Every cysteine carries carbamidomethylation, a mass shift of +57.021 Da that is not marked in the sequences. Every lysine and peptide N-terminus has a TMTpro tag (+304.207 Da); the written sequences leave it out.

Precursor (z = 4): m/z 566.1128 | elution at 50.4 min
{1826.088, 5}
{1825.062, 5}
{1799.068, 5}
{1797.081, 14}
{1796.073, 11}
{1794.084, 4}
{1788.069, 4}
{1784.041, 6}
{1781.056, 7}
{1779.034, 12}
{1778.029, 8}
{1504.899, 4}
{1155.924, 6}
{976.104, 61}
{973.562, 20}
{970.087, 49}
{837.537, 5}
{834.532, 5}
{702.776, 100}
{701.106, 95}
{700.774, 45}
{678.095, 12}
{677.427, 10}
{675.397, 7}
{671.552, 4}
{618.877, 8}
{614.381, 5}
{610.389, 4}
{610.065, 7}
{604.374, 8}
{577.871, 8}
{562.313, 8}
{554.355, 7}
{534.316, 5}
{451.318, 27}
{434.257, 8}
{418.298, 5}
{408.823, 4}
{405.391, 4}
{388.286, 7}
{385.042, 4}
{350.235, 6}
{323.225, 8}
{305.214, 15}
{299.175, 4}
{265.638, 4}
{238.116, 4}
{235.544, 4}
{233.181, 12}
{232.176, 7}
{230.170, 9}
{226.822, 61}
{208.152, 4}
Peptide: EGALKEAAKK
ID confidence: high
Mods: only the fixed ones; Monoisotopic mass: 2260.4261 Da; Explained intensity: 15%; Protein: Disulfide interchange protein (Bd0789, Q6MPQ8); Residues the ladder does not order: G2-A3, A7-K9
Peak identities: 451.318 y1 | 577.871 y5^2+ | 610.065 y9^3+ | 434.257 b1 | 562.313 b3 | 675.397 b4 | 554.355 b5^2+ | 618.877 b6^2+ | 604.374 b9^3+ | 1794.084 b9-NH3 | 534.316 a3 | 305.214 cleaved tag

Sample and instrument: The sample is from Bdellovibrio bacteriovorus HD100. Sample conditions: strain: HD100 and K-12 MG1655; material: cell pellet; genotype: wild type; medium: Ca/HEPES buffer. Digestion of the proteins employed trypsin. Spectrometer: Orbitrap Fusion Lumos.